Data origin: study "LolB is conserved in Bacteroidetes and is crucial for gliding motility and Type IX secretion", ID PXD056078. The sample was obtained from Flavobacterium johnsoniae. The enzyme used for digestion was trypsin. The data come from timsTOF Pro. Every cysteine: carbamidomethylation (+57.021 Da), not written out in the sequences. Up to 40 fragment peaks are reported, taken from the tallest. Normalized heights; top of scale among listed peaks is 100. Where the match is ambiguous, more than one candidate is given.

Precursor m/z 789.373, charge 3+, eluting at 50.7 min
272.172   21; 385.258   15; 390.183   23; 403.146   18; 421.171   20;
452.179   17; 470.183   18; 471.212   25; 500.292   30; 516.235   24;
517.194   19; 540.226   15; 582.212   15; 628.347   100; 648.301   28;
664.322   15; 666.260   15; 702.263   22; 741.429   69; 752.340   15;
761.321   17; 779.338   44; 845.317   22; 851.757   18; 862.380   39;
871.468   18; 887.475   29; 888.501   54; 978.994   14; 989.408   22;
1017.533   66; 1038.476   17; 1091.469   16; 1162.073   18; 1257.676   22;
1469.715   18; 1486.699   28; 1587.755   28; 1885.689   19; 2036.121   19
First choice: EQYLNMTPNEEEFLENLPR (near certain)
Mods: none; Elemental formula: C103H156N26O36S; Bonds covered: 11 of 18; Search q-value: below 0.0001; Residues the ladder does not order: E1-Y3, L4-N5, P8-N9, E15-N16, P18-R19
Labelled peaks: {"272.172": "y2", "385.258": "y3", "421.171": "b3", "516.235": "b4-H2O", "628.347": "y5", "648.301": "b5", "741.429": "y6", "761.321": "b6-H2O", "779.338": "b6", "862.380": "b7-H2O", "871.468": "y7-NH3", "888.501": "y7", "1017.533": "y8", "1091.469": "b9", "1469.715": "y12-NH3", "1486.699": "y12", "1587.755": "y13"}